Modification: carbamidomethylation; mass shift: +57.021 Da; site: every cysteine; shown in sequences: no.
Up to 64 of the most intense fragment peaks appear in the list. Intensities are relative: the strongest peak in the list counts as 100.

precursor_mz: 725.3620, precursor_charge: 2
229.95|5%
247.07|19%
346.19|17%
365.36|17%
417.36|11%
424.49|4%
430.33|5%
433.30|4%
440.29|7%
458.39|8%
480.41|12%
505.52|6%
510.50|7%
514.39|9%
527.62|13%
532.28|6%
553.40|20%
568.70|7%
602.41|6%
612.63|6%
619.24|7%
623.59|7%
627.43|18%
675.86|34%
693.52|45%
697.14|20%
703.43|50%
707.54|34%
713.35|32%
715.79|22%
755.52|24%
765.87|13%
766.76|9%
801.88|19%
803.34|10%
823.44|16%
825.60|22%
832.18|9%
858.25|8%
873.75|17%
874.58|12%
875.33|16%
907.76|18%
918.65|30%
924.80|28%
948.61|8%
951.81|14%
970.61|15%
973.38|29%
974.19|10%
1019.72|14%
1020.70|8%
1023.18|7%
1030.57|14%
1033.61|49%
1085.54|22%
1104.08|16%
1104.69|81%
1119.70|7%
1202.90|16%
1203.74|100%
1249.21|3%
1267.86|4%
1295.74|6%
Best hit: VM[Oxidation]VADYQFDPLK[Label:13C(6)15N(2)]
Chance of being right: 0.99
Alternative assignments: none close
Modifications: oxidation on M2 and a heavy SILAC label on K12; Chemical formula: C60[13C]6H100N12[15N]2O20S; Matched intensity: 43%; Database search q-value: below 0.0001; From protein: Large ribosomal subunit protein bL25 (rplY, Q99WA2); Location: 72-83
Identified fragments: 247.07 b2; 346.19 b3; 365.36 y3; 417.36 b4; 480.41 y4; 514.39 b5-H2O; 532.28 b5; 602.41 y10 2+; 627.43 y5; 675.86 y11 2+; 755.52 y6; 823.44 b7; 918.65 y7; 970.61 b8; 1033.61 y8; 1085.54 b9; 1104.69 y9; 1203.74 y10; 1295.74 b11

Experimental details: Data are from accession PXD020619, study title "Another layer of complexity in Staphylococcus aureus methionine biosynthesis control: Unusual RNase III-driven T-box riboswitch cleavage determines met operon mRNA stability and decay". The sample under study is from Staphylococcus aureus subsp. aureus str. Newman. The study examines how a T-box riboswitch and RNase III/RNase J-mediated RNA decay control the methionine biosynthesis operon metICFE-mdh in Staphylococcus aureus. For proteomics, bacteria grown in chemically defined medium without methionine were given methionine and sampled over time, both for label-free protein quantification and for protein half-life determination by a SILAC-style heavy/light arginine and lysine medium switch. Sample conditions: strain: Newman; material: cells; medium: chemically defined medium without methionine; treatment: methionine addition after methionine deprivation; dose: 10 mM methionine. Protease for the digest: trypsin. Low-resolution MS/MS; allow 0.5 m/z on fragment masses.